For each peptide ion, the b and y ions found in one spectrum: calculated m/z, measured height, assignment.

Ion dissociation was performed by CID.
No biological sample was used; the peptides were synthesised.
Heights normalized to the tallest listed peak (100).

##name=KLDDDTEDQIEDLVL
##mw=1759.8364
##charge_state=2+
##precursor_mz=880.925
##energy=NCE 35
mass/charge,RA (%),ion
357.2133,2,b3+
472.2402,2,b4+
587.2672,5,b5+
588.3239,2,y5+
651.7885,2,b11++
688.3148,2,b6+
701.4080,4,y6+
709.3019,16,b12++
765.8439,62,b13++
815.3781,100,b14++
817.3574,9,b7+
829.4666,2,y7+
932.3843,5,b8+
944.4935,1,y8+
1060.4429,6,b9+
1173.5270,9,b10+
1174.5837,6,y10+
1289.6107,2,y11+
1302.5696,4,b11+
1417.5966,3,b12+
1530.6805,8,b13+

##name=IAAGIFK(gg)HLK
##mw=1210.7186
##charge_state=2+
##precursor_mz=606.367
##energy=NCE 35
mass/charge,RA (%),ion
185.1284,5,b2+
256.1656,3,b3+
260.1969,8,y2+
313.1870,12,b4+
393.7347,4,y5++
397.2558,11,y3+
408.2423,2,b7++
426.2711,8,b5+
450.2767,3,y6++
476.7718,4,b8++
478.7874,24,y7++
514.3060,100,y8++
533.3138,5,b9++
549.8246,63,y9++
573.3395,12,b6+
639.3937,18,y4+
786.4621,74,y5+
815.4774,12,b7+
899.5461,14,y6+
952.5363,10,b8+
956.5676,14,y7+
1027.6047,20,y8+
1065.6204,20,b9+
1098.6418,2,y9+

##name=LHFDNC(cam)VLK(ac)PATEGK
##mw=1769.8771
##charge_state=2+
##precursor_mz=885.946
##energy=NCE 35
mass/charge,RA (%),ion
251.1503,1,b2+
333.1768,2,y3+
398.2187,4,b3+
434.2245,5,y4+
513.2456,5,b4+
572.8052,2,y10++
585.2922,2,b9++
602.3144,100,y6+
627.2885,4,b5+
669.3372,1,b11++
772.4199,24,y7+
787.3192,4,b6+
812.8931,1,b14++
829.4037,13,y14++
984.5724,7,y9+
999.4717,18,b8+
1144.6030,5,y10+
1169.5771,84,b9+
1258.6460,10,y11+
1337.6671,5,b11+
1373.6730,9,y12+
1438.7147,2,b12+
1520.7413,20,y13+
1567.7573,4,b13+

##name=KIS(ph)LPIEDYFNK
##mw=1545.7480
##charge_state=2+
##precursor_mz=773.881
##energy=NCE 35
mass/charge,RA (%),ion
242.1863,4,b2+
261.1557,4,y2+
408.2242,7,y3+
409.1847,3,b3+
431.2277,1,b7++
488.7412,1,b8++
513.2505,3,y8++
522.2687,6,b4+
569.7926,2,y9++
570.2728,1,b9++
571.2875,32,y4+
619.3215,1,b5+
643.8071,9,b10++
653.2917,1,y10++
686.3144,19,y5+
700.8285,2,b11++
709.8338,5,y11++
732.4056,9,b6+
815.3570,10,y6+
861.4481,7,b7+
928.4411,2,y7+
976.4751,16,b8+
1025.4939,100,y8+
1138.5779,25,y9+
1139.5385,15,b9+
1286.6068,5,b10+
1305.5763,16,y10+
1400.6498,4,b11+
1418.6603,3,y11+

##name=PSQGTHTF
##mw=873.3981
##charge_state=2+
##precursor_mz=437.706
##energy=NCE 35
mass/charge,RA (%),ion
166.0863,9,y1+
185.0921,24,b2+
253.1239,1,y4++
267.1339,29,y2+
304.6430,11,b6++
313.1506,13,b3+
345.6639,14,y6++
355.1668,100,b7++
370.1721,2,b4+
389.1799,3,y7++
404.1928,12,y3+
471.2198,4,b5+
505.2405,4,y4+
562.2620,28,y5+
608.2787,31,b6+
690.3206,25,y6+
709.3264,7,b7+
777.3526,30,y7+

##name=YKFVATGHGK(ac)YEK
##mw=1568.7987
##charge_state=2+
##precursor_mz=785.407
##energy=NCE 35
mass/charge,RA (%),ion
276.1554,3,y2+
292.1656,18,b2+
430.7167,2,y7++
439.2187,35,y3+
481.2481,3,b9++
516.7591,11,y9++
538.3024,27,b4+
566.3009,6,b10++
609.3395,31,b5+
639.8275,92,y11++
647.8326,7,b11++
666.3457,41,y5+
703.8750,21,y12++
710.3872,25,b6+
712.3539,44,b12++
767.4086,63,b7+
803.4046,25,y6+
860.4261,64,y7+
904.4676,24,b8+
961.4890,83,b9+
1032.5109,100,y9+
1131.5793,69,y10+
1278.6477,58,y11+
1294.6578,11,b11+
1423.7004,10,b12+

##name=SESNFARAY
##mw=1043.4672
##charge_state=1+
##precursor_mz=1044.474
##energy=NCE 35
mass/charge,RA (%),ion
409.2194,2,y3+
480.2565,2,y4+
565.2253,5,b5+
627.3250,5,y5+
636.2624,2,b6+
741.3679,4,y6+
792.3635,38,b7+
828.3999,100,y7+
863.4006,13,b8+
957.4424,1,y8+

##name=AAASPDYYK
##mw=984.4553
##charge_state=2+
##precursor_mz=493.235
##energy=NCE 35
mass/charge,RA (%),ion
143.0815,6,b2+
214.1186,11,b3+
301.1506,21,b4+
310.1761,3,y2+
343.1632,8,y5++
422.1978,20,y7++
457.7163,5,y8++
473.2395,1,y3+
676.2937,2,b7+
685.3192,68,y5+
772.3512,45,y6+
839.3570,3,b8+
843.3883,100,y7+
914.4254,2,y8+

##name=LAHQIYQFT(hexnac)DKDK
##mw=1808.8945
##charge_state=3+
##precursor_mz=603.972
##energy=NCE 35
mass/charge,RA (%),ion
185.1284,1,b2+
225.6266,2,b4++
262.1397,5,y2+
322.1874,7,b3+
363.7003,2,b6++
390.2347,23,y3+
405.1980,1,y5++
427.7296,4,b7++
450.2459,5,b4+
478.7322,3,y6++
501.2638,4,b8++
505.2617,5,y4+
542.7615,100,y7++
563.3300,12,b5+
624.2932,6,y8++
680.8352,11,y9++
710.8408,3,b10++
726.3933,7,b6+
744.8644,20,y10++
774.8883,2,b11++
809.3887,5,y5+
813.3939,33,y11++
832.4017,6,b12++
848.9125,5,y12++
854.4519,7,b7+
956.4571,9,y6+
1001.5203,2,b8+
1084.5157,2,y7+

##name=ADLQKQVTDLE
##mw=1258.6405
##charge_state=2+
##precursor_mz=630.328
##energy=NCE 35
mass/charge,RA (%),ion
261.1445,22,y2+
300.1554,6,b3+
376.1714,11,y3+
392.2216,2,b7++
428.2140,16,b4+
442.7455,4,b8++
477.2191,48,y4+
480.7535,3,y8++
500.2589,45,b9++
537.2955,38,y9++
556.3090,100,b5+
576.2875,13,y5+
594.8090,5,y10++
684.3675,16,b6+
704.3461,13,y6+
783.4359,84,b7+
832.4411,25,y7+
884.4836,47,b8+
960.4996,11,y8+
999.5106,58,b9+
1073.5837,1,y9+
1112.5946,38,b10+

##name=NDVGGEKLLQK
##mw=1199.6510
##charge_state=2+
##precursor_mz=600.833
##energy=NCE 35
mass/charge,RA (%),ion
275.1714,15,y2+
315.2209,2,y5++
329.1456,5,b3+
388.2554,25,y3+
436.7636,15,y8++
486.2979,15,y9++
501.3395,31,y4+
527.7800,3,b10++
543.8113,100,y10++
572.2311,14,b6+
700.3260,15,b7+
758.4771,1,y6+
813.4101,16,b8+
872.5200,11,y8+
926.4942,26,b9+
1054.5527,33,b10+